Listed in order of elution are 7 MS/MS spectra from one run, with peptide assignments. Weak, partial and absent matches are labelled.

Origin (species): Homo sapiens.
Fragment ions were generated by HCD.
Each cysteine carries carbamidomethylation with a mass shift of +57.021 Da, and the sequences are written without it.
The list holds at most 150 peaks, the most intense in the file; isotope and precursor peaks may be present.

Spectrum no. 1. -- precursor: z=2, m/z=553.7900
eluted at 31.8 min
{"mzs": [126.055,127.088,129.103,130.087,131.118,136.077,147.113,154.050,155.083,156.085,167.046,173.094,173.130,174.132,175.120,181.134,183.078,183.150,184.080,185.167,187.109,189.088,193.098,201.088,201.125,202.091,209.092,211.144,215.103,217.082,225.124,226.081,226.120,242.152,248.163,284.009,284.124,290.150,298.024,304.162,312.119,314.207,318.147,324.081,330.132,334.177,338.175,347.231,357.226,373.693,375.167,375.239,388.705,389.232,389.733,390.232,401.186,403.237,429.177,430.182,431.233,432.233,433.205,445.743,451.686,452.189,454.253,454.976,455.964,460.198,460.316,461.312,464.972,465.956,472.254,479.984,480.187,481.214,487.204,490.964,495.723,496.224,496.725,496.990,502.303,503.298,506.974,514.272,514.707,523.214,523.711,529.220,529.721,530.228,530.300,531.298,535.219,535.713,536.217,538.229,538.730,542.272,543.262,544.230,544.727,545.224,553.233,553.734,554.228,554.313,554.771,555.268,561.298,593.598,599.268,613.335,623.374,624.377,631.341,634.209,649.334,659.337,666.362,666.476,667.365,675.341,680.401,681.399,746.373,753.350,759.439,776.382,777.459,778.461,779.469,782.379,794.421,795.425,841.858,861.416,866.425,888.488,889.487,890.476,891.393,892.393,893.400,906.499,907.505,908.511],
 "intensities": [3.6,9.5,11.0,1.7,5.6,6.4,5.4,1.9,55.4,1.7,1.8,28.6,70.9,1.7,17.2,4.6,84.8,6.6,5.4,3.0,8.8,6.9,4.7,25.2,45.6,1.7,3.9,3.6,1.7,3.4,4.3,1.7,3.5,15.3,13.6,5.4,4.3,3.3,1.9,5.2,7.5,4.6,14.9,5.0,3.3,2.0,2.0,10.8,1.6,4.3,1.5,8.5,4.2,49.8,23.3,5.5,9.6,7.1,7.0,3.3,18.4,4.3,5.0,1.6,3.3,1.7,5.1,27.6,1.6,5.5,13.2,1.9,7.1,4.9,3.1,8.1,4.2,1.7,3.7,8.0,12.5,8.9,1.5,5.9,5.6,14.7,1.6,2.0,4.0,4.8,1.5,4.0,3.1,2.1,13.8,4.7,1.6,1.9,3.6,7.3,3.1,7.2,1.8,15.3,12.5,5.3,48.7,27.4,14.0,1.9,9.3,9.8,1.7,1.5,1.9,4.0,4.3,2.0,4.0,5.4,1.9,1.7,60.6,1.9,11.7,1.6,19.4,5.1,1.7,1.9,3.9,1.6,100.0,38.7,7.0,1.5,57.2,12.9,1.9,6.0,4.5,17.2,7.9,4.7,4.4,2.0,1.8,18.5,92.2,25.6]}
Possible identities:
1. (ac)-SAEPGYLVTK (confidence 90%)
Theoretical neutral mass: 1105.5655 Da
Residues the ladder does not order: S1-A2, G5-Y6
Matched peaks:
ion	m/z
y1-H2O	129.103
y1-NH3	130.087
Y immonium	136.077
y1	147.113
a2	173.094
b2-H2O	183.078
b2-H2O iso1	184.080
b2	201.088
b2 iso1	202.091
y2	248.163
int(EPG)	284.124
b3-H2O	312.119
int(PGY)	318.147
b3	330.132
int(GYL)	334.177
y3	347.231
y7++	389.232
y7++ iso1	389.733
y7++ iso2	390.232
int(PGYL)	431.233
int(PGYL) iso1	432.233
y4	460.316
int(PGYLV)	530.300
y6	680.401
y6 iso1	681.399
y7-H2O	759.439
y7	777.459
y7 iso1	778.461
y7 iso2	779.469
y8-H2O	888.488
y8-H2O iso1	889.487
y8	906.499
Likely interfering peptide: TVIQYQTVR/2 at m/z 554.32, with y1 175.120, b2 201.125, b3 314.207, y3 375.239, y4 503.298, y5 666.362, y6 794.421, y7 907.505

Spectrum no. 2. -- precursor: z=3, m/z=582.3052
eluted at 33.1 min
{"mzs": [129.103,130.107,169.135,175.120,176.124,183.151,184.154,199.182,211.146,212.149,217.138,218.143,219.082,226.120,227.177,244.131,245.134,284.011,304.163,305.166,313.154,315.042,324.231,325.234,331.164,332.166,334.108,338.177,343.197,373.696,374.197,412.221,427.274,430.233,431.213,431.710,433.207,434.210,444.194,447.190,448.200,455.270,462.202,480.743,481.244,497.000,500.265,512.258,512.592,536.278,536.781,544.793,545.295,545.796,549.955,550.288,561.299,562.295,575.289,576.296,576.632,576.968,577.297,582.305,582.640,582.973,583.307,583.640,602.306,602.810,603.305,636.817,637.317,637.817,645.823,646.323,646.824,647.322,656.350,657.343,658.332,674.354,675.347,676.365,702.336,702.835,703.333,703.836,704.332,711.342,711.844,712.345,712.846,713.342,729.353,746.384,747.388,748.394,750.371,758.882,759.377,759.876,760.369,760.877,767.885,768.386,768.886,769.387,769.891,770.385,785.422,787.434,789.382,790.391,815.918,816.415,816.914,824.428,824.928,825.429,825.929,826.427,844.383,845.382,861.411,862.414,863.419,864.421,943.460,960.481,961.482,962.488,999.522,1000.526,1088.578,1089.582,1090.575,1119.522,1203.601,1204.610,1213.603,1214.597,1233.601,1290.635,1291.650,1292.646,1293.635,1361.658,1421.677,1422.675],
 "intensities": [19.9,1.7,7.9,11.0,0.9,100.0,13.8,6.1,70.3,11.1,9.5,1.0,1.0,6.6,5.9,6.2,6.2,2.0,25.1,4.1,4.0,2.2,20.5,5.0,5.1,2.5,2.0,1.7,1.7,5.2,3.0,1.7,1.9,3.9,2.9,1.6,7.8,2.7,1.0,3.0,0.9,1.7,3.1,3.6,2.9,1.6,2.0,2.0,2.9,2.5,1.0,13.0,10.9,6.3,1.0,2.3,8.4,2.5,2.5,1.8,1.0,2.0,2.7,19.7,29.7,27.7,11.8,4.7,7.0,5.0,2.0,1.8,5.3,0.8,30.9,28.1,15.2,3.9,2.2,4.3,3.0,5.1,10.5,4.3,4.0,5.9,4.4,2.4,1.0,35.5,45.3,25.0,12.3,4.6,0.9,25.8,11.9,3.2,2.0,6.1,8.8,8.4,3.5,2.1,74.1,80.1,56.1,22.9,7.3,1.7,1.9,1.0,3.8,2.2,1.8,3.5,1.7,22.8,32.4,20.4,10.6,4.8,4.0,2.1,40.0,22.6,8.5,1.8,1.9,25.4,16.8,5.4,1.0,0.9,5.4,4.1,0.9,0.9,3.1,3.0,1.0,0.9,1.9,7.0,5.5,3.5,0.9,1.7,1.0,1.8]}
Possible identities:
1. PLLMSDKVDANKEER (confidence 99%)
Theoretical neutral mass: 1743.8825 Da
Source protein: Protocadherin gamma-A5 (PCDHGA5, Q9Y5G8)
Residues: 790-804
Residues the ladder does not order: none
Matched peaks:
ion	m/z
y1	175.120
y1 iso1	176.124
a2	183.151
a2 iso1	184.154
int(LL-CO)	199.182
b2	211.146
b2 iso1	212.149
int(LM-CO)	217.138
int(LM-CO) iso1	218.143
int(MS)	219.082
int(LL)	227.177
int(DK)	244.131
int(LM)	245.134
y2	304.163
y2 iso1	305.166
int(SDK-H2O)	313.154
b3	324.231
b3 iso1	325.234
int(SDK)	331.164
int(LMS)	332.166
int(MSD)	334.108
y5++	338.177
int(DKV)	343.197
y6++	373.696
y6++ iso1	374.197
a4	427.274
int(SDKV)	430.233
y7++	431.213
y3	433.207
y3 iso1	434.210
int(LMSD)	447.190
b4	455.270
int(MSDK)	462.202
y8++	480.743
y8++ iso1	481.244
b9++	500.265
y13+++	512.258
y13+++ iso1	512.592
y9-NH3++	536.278
y9-NH3++ iso1	536.781
y9++	544.793
y9++ iso1	545.295
y9++ iso2	545.796
y14+++	549.955
y4	561.299
p+++	582.305
p+++ iso1	582.640
p+++ iso2	582.973
p+++ iso3	583.307
y10++	602.306
y10++ iso1	602.810
y11-H2O++	636.817
y11++	645.823
y11++ iso1	646.323
y11++ iso2	646.824
y11++ iso3	647.322
y5	675.347
y12-H2O++	702.336
y12-NH3++	702.835
y12-NH3++ iso1	703.333
y12-NH3++ iso2	703.836
y12-NH3++ iso3	704.332
y12++	711.342
y12++ iso1	711.844
y12++ iso2	712.345
y12++ iso3	712.846
y6-NH3	729.353
y6	746.384
y6 iso1	747.388
y6 iso2	748.394
y13-H2O++	758.882
y13-NH3++	759.377
y13-NH3++ iso1	759.876
y13++	767.885
y13++ iso1	768.386
y13++ iso2	768.886
y13++ iso3	769.387
b7	785.422
y14-NH3++	815.918
y14-NH3++ iso1	816.415
y14-NH3++ iso2	816.914
y14++	824.428
y14++ iso1	824.928
y14++ iso2	825.429
y14++ iso3	825.929
y7-NH3	844.383
y7-NH3 iso1	845.382
y7	861.411
y7 iso1	862.414
y7 iso2	863.419
y7 iso3	864.421
y8-NH3	943.460
y8	960.481
y8 iso1	961.482
y8 iso2	962.488
b9	999.522
b9 iso1	1000.526
y9	1088.578
y9 iso1	1089.582
y10	1203.601
y10 iso1	1204.610
y11	1290.635
y12	1421.677

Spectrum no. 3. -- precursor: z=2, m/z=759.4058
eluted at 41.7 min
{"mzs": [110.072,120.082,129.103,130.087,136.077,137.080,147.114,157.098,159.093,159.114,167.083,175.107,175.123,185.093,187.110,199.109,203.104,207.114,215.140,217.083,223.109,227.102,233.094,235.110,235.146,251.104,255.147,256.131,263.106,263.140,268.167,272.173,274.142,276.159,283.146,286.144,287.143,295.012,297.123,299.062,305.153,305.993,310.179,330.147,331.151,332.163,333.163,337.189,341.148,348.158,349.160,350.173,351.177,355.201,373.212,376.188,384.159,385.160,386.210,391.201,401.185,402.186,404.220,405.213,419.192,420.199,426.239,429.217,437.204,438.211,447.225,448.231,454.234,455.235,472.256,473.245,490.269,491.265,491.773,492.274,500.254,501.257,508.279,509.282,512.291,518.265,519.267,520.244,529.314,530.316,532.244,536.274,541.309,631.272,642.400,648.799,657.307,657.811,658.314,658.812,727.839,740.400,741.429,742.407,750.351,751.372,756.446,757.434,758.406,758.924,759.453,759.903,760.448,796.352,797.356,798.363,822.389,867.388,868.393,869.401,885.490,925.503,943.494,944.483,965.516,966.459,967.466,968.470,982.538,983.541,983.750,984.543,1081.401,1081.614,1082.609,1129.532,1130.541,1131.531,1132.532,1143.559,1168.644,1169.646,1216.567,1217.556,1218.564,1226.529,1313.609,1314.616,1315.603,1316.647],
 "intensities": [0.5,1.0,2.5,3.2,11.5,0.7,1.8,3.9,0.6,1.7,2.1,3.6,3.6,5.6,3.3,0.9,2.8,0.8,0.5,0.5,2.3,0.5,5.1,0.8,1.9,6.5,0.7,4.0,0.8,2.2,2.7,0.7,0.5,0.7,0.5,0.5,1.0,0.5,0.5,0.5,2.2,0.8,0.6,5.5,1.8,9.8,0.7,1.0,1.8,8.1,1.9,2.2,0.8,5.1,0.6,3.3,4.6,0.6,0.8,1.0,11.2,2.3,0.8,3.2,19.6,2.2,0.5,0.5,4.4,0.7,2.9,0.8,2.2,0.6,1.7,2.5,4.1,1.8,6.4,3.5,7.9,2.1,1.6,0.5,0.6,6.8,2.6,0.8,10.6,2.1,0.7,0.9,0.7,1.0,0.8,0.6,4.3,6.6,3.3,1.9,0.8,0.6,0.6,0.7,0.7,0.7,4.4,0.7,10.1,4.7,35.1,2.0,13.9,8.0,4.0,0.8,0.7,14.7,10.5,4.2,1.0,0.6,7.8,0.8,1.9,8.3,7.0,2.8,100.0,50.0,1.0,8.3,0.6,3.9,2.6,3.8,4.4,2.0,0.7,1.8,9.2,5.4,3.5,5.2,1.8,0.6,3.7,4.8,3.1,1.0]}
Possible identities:
1. YSVSVPENIPVGTR (confidence 90%)
Theoretical neutral mass: 1516.7886 Da
Source protein: Protocadherin gamma-A5 (PCDHGA5, Q9Y5G8)
Residues: 247-260
Residues the ladder does not order: Y1-S2, P10-T13
Matched peaks:
ion	m/z
int(VG-CO)	129.103
Y immonium	136.077
Y immonium iso1	137.080
int(VG)	157.098
int(SV-CO)	159.114
y1	175.123
int(SV)	187.110
int(PE-CO)	199.109
a2	223.109
int(PE)	227.102
b2-H2O	233.094
b2	251.104
int(SVS-H2O)	256.131
int(SVS)	274.142
b3-H2O	332.163
b3-H2O iso1	333.163
int(PEN)	341.148
b3	350.173
b3 iso1	351.177
int(PVGT)	355.201
int(SVSV)	373.212
b4-H2O	419.192
b4-H2O iso1	420.199
b4	437.204
b4 iso1	438.211
int(PENI)	454.234
int(PENI) iso1	455.235
y9++	491.773
y9++ iso1	492.274
a5	508.279
a5 iso1	509.282
y5-NH3	512.291
b5-H2O	518.265
b5-H2O iso1	519.267
y5	529.314
y5 iso1	530.316
b5	536.274
y10++	541.309
y6	642.400
y7	756.446
y8	885.490
y9-NH3	965.516
y9	982.538
y9 iso1	983.541
y9 iso2	984.543
y10	1081.614
y10 iso1	1082.609
y11	1168.644
y11 iso1	1169.646

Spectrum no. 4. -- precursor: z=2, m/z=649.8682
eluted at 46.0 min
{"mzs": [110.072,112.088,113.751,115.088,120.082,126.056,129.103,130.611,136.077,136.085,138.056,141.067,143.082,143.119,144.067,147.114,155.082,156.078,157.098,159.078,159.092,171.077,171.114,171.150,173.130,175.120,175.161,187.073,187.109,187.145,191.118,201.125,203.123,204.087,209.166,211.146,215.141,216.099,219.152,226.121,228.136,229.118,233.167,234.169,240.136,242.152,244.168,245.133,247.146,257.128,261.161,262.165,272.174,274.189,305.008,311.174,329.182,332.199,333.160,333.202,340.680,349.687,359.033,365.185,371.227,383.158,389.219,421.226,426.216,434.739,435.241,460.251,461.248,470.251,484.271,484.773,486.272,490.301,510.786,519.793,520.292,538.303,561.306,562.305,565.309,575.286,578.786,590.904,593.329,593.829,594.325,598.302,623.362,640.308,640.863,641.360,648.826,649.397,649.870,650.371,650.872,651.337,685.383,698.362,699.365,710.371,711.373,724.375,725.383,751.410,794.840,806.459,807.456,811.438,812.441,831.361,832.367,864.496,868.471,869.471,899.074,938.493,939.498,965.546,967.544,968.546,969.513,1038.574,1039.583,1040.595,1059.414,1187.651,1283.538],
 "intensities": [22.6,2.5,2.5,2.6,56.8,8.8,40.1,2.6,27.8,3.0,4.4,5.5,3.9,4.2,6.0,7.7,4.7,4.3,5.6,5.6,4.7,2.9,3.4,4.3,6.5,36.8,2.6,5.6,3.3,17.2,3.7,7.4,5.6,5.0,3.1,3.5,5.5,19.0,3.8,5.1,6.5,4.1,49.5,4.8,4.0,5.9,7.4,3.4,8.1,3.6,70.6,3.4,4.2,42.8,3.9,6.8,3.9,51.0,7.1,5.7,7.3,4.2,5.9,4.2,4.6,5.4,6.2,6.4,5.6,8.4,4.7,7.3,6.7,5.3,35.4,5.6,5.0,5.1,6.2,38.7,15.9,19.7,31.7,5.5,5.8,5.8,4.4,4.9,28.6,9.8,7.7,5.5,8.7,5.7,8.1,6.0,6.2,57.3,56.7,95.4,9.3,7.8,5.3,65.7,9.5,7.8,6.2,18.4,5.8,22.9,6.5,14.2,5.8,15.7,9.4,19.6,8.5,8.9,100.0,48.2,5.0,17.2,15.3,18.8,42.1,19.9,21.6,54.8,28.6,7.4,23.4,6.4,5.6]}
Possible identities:
1. LFAVGLHTGEVR (confidence 99%)
Theoretical neutral mass: 1297.7143 Da
Residues the ladder does not order: G9-E10
Matched peaks:
ion	m/z
H immonium	110.072
R-NH3 immonium	112.088
F immonium	120.082
int(VG-CO)	129.103
int(TG-H2O)	141.067
int(AV-CO)	143.119
int(VG)	157.098
int(TG)	159.078
int(AV)	171.114
y1	175.120
int(GE)	187.073
int(EV-CO)	201.125
int(AVG)	228.136
int(EV)	229.118
a2	233.167
a2 iso1	234.169
b2	261.161
b2 iso1	262.165
y2	274.189
b3	332.199
b3 iso1	333.202
y6-H2O++	340.680
y6++	349.687
y8++	434.739
y8++ iso1	435.241
y4	460.251
y9++	484.271
y9++ iso1	484.773
y10-H2O++	510.786
y10++	519.793
y10++ iso1	520.292
y5	561.306
y5 iso1	562.305
y11++	593.329
y11++ iso1	593.829
y11++ iso2	594.325
p-H2O++	640.863
p-H2O++ iso1	641.360
p++	649.870
y6	698.362
y6 iso1	699.365
y7	811.438
y7 iso1	812.441
y8	868.471
y8 iso1	869.471
y9	967.544
y9 iso1	968.546
y10	1038.574
y10 iso1	1039.583
y10 iso2	1040.595

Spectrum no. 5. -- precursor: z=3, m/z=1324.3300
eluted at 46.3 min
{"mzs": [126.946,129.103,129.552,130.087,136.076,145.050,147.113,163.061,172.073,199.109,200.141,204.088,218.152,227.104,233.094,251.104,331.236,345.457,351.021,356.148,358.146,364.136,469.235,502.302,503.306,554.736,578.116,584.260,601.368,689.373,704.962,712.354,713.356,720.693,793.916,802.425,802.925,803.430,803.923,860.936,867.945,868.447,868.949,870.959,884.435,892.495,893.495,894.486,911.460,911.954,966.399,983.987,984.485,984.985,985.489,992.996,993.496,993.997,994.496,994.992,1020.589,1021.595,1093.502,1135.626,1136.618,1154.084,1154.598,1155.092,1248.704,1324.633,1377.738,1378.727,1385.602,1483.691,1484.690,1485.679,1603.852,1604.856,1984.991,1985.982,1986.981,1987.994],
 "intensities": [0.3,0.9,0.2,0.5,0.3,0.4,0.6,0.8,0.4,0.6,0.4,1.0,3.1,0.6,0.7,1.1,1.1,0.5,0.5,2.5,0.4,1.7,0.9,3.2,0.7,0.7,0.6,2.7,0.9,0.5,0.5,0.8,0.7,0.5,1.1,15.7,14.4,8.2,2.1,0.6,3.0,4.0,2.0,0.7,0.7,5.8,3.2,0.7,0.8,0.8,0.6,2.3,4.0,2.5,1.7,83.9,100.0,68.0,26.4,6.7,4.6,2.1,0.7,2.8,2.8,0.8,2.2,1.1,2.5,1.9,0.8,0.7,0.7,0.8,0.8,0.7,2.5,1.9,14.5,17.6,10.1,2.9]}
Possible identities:
1. LPFM(ox)LLGTLCEPGSGQIRYSMPEELDKGSFVGNIAK (confidence 80%)
2. LPFMLLGTLCEPGSGQIRYSM(ox)PEELDKGSFVGNIAK (confidence 5%)
Source protein: Protocadherin gamma-A5 (PCDHGA5, Q9Y5G8)
Residues: 15-50
Matched peaks, taking the likeliest candidate:
ion	m/z
y1-H2O	129.103
y1-NH3	130.087
Y immonium	136.076
y1	147.113
int(GN)	172.073
int(EP-CO)	199.109
y2-H2O	200.141
y2	218.152
int(EP)	227.104
int(YS-H2O)	233.094
int(YS)	251.104
y3	331.236
int(PEE)	356.148
int(MPE)	358.146
int(PEEL)	469.235
y5	502.302
y5 iso1	503.306
int(PEELD)	584.260
y6	601.368
y13++	689.373
int(PEELDK)	712.354
int(PEELDK) iso1	713.356
y15-NH3++	793.916
y15++	802.425
y15++ iso1	802.925
y15++ iso2	803.430
y16++	867.945
y16++ iso1	868.447
y16++ iso2	868.949
y9	892.495
y9 iso1	893.495
y17++	911.460
y17++ iso1	911.954
y18-H2O++	983.987
y18-NH3++	984.485
y18-NH3++ iso1	984.985
y18-NH3++ iso2	985.489
y18++	992.996
y18++ iso1	993.496
y18++ iso2	993.997
y18++ iso3	994.496
y10	1020.589
y10 iso1	1021.595
y11	1135.626
y12	1248.704
y13	1377.738
y15	1603.852
y15 iso1	1604.856
y18	1984.991
y18 iso1	1985.982
y18 iso2	1986.981
y18 iso3	1987.994

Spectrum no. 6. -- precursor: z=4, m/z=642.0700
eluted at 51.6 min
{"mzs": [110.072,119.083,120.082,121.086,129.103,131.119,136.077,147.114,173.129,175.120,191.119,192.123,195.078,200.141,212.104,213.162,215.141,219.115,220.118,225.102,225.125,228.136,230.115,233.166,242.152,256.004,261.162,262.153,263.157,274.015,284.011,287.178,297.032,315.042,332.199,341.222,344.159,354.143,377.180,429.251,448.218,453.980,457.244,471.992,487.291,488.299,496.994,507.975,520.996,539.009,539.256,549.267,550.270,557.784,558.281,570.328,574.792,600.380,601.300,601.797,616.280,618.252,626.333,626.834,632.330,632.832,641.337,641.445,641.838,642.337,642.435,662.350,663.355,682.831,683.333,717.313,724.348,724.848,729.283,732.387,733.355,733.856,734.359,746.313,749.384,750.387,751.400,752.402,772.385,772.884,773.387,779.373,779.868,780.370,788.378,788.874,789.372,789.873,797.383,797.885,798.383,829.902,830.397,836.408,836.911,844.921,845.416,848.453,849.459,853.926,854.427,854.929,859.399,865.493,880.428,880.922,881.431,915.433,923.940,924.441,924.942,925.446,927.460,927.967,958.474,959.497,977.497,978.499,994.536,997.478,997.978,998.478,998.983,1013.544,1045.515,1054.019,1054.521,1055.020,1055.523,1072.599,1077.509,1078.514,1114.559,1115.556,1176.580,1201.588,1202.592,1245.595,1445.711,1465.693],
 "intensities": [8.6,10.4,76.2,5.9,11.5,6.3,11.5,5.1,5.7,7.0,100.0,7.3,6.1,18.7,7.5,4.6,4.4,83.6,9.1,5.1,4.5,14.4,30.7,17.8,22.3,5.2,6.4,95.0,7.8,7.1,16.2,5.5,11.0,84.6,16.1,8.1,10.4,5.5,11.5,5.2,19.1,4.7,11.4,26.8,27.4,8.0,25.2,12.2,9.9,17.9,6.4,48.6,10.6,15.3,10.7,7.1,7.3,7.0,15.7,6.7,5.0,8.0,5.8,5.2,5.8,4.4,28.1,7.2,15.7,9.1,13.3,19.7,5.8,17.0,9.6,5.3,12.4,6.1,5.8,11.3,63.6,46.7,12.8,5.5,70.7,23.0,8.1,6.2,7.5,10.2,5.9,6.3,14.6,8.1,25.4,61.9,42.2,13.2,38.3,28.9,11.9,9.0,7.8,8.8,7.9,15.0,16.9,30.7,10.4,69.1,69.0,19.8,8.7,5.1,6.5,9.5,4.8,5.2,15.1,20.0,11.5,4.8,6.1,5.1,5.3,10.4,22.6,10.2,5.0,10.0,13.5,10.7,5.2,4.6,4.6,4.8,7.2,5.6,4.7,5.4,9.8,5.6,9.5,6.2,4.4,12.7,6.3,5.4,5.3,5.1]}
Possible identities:
1. (carb)-GVEGVRAFLQTYSHEVSLTADSR (confidence 90%)
Theoretical neutral mass: 2564.2619 Da
Source protein: Protocadherin gamma-A6 (PCDHGA6, Q9Y5G7)
Residues: 742-764
Residues the ladder does not order: G1-A7
Matched peaks:
ion	m/z
H immonium	110.072
F immonium	120.082
F immonium iso1	121.086
Y immonium	136.077
y1	175.120
int(AF-CO)	191.119
int(AF-CO) iso1	192.123
int(QT-H2O)	212.104
int(LT)	215.141
int(AF)	219.115
int(AF) iso1	220.118
int(QT)	230.115
int(FL-CO)	233.166
int(LQ)	242.152
int(FL)	261.162
y2	262.153
y2 iso1	263.157
int(AFL)	332.199
int(SHE)	354.143
y3	377.180
y4	448.218
int(RAFL)	488.299
y5	549.267
y5 iso1	550.270
y10++	557.784
y10++ iso1	558.281
y11++	601.300
y11++ iso1	601.797
y6	662.350
y6 iso1	663.355
y12++	682.831
y12++ iso1	683.333
y13-H2O++	724.348
y13-H2O++ iso1	724.848
y13++	733.355
y13++ iso1	733.856
y13++ iso2	734.359
y7	749.384
y7 iso1	750.387
y14-H2O++	788.378
y14-NH3++	788.874
y14-NH3++ iso1	789.372
y14-NH3++ iso2	789.873
y14++	797.383
y14++ iso1	797.885
y14++ iso2	798.383
y15-H2O++	844.921
y15-H2O++ iso1	845.416
y8	848.453
y8 iso1	849.459
y15++	853.926
y15++ iso1	854.427
y15++ iso2	854.929
y16++	927.460
y16++ iso1	927.967
y9	977.497
y9 iso1	978.499
y10	1114.559
y10 iso1	1115.556
y11	1201.588
y11 iso1	1202.592
y13	1465.693

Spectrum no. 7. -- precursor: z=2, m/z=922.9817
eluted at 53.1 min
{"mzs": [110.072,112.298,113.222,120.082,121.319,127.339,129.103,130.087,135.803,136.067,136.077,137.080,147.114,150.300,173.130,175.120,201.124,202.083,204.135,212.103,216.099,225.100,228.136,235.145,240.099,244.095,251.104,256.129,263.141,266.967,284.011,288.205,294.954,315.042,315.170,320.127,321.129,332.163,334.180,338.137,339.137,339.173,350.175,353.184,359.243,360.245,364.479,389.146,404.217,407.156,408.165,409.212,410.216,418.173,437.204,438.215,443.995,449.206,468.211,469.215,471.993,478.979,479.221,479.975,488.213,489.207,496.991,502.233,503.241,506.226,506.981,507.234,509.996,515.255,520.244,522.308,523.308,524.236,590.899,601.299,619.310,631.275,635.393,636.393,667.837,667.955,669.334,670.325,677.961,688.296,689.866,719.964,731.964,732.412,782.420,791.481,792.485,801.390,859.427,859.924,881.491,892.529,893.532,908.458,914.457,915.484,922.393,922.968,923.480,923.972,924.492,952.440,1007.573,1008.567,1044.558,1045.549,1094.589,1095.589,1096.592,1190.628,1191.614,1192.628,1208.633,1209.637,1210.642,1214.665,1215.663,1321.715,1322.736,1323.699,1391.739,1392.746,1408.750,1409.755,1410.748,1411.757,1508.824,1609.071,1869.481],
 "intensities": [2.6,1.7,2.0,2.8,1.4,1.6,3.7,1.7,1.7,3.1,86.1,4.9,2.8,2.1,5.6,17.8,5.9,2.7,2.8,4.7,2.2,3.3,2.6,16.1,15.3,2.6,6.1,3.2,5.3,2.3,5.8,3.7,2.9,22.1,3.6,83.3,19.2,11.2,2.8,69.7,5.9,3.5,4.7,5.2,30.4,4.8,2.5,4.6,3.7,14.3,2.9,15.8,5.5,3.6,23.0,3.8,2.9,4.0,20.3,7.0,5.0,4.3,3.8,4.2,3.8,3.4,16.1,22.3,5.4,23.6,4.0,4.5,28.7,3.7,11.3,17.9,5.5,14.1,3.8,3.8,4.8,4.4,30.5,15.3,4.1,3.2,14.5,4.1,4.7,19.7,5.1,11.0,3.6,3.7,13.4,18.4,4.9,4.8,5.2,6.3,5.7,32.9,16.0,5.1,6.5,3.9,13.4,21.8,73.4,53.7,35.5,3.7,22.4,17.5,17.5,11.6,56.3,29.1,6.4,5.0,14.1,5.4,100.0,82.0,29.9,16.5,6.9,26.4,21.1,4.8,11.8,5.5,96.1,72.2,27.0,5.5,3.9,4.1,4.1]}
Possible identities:
1. SSYVSINSDTGVLYALR (confidence 99%)
Theoretical neutral mass: 1843.9316 Da
Source protein: Protocadherin gamma-A5 (PCDHGA5, Q9Y5G8)
Residues: 502-518
Residues the ladder does not order: S1-Y3, S8-D9, G11-V12
Matched peaks:
ion	m/z
Y immonium	136.077
Y immonium iso1	137.080
int(SI-CO)	173.130
y1	175.120
int(SI)	201.124
int(NS)	202.083
int(IN)	228.136
int(YV-CO)	235.145
int(SY)	251.104
int(YV)	263.141
y2	288.205
int(SIN)	315.170
b3-H2O	320.127
b3-H2O iso1	321.129
int(SYV-H2O)	332.163
b3	338.137
b3 iso1	339.137
int(SYV)	350.175
y3	359.243
y3 iso1	360.245
a4	409.212
a4 iso1	410.216
b4	437.204
b5-H2O	506.226
b5-H2O iso1	507.234
y4	522.308
y4 iso1	523.308
b5	524.236
b6-H2O	619.310
y5	635.393
y5 iso1	636.393
y7	791.481
y7 iso1	792.485
y8	892.529
y8 iso1	893.532
p-NH3++	914.457
y10	1094.589
y10 iso1	1095.589
y10 iso2	1096.592
y11-H2O	1190.628
y11-NH3	1191.614
y11	1208.633
y11 iso1	1209.637
y11 iso2	1210.642
y12	1321.715
y13	1408.750
y13 iso1	1409.755
y13 iso2	1410.748
y13 iso3	1411.757